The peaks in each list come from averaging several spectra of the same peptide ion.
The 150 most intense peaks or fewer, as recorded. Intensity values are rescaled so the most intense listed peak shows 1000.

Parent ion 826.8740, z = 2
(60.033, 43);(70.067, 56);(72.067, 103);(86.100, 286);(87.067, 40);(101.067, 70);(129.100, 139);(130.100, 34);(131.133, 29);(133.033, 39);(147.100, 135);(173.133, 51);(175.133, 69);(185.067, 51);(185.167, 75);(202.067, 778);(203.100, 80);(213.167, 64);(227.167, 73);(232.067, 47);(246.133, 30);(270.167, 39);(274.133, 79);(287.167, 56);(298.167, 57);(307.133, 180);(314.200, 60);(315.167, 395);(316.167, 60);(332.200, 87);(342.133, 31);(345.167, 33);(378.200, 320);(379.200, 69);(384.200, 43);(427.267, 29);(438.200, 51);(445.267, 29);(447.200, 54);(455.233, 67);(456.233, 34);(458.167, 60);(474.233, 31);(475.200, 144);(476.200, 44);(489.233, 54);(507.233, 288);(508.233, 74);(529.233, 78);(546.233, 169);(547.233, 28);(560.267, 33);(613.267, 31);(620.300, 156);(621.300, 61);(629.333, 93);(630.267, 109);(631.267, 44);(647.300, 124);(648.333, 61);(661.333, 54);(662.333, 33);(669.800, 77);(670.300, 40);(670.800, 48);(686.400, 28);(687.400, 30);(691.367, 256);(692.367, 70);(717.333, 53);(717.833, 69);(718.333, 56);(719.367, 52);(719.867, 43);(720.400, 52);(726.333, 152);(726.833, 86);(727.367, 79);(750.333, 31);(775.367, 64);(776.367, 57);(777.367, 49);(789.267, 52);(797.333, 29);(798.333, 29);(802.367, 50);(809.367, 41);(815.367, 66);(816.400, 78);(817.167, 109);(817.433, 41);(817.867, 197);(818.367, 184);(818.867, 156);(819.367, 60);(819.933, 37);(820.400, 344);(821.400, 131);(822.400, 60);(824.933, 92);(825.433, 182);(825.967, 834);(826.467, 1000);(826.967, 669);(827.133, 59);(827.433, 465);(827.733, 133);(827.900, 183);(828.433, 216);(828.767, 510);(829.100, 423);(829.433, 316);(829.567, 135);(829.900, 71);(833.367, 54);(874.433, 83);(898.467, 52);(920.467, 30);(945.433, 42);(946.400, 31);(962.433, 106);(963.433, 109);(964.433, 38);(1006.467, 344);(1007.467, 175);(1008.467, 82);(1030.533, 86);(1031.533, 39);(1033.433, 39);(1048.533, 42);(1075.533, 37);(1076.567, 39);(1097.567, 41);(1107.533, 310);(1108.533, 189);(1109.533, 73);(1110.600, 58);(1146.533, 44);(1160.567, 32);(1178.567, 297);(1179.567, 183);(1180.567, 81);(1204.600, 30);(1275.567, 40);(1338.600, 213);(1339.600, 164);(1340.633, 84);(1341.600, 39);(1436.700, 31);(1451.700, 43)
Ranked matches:
- SNLC[Carbamidomethyl]ATWEALEAC[Carbamidomethyl]K - 99%
Elemental formula: C69H109N19O24S2; Theoretical neutral mass: 1651.7334 Da; Share of listed intensity explained: 42%; Cleavages seen: 11 of 13; Protein match: Aldo-keto reductase family 1 member D1 (Akr1d1, P31210); Protein positions: 144-157; Taxon: Rattus norvegicus
Peak assignments: immonium L/I at 86.100 | y_1-H2O at 129.100 | a_3 at 287.167 | y_2 at 307.133 | b_3 at 315.167 | b_3 M+1 at 316.167 | internal-LC[Carbamidomethyl]A at 345.167 | a_4 at 447.200 | b_4-NH3 at 458.167 | b_4 at 475.200 | b_4 M+1 at 476.200 | y_4-H2O at 489.233 | y_4 at 507.233 | y_4 M+1 at 508.233 | b_5 at 546.233 | b_5 M+1 at 547.233 | y_5 at 620.300 | y_5 M+1 at 621.300 | b_6-NH3 at 630.267 | b_6-NH3 M+1 at 631.267 | b_6 at 647.300 | y_11++ at 669.800 | y_11++ M+1 at 670.300 | y_11++ M+2 at 670.800 | y_6 at 691.367 | y_6 M+1 at 692.367 | y_12-H2O++ at 717.333 | y_12-NH3++ at 717.833 | y_12-NH3++ M+1 at 718.333 | y_12++ at 726.333 | y_12++ M+1 at 726.833 | y_7-H2O at 802.367 | b_7-H2O at 815.367 | p-H2O++ at 817.867 | p-H2O++ M+1 at 818.367 | p-H2O++ M+2 at 818.867 | p-H2O++ M+3 at 819.367 | y_7 at 820.400 | y_7 M+1 at 821.400 | y_7 M+2 at 822.400 | b_7 at 833.367 | b_8 at 962.433 | b_8 M+1 at 963.433 | b_8 M+2 at 964.433 | y_8 at 1006.467 | y_8 M+1 at 1007.467 | y_8 M+2 at 1008.467 | b_9 at 1033.433 | y_9 at 1107.533 | y_9 M+1 at 1108.533 | y_9 M+2 at 1109.533 | b_10 at 1146.533 | y_10-H2O at 1160.567 | y_10 at 1178.567 | y_10 M+1 at 1179.567 | y_10 M+2 at 1180.567 | b_11 at 1275.567 | y_11 at 1338.600 | y_11 M+1 at 1339.600 | y_12 at 1451.700

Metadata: Species sampled: Rattus norvegicus. Fragmentation mode: CID.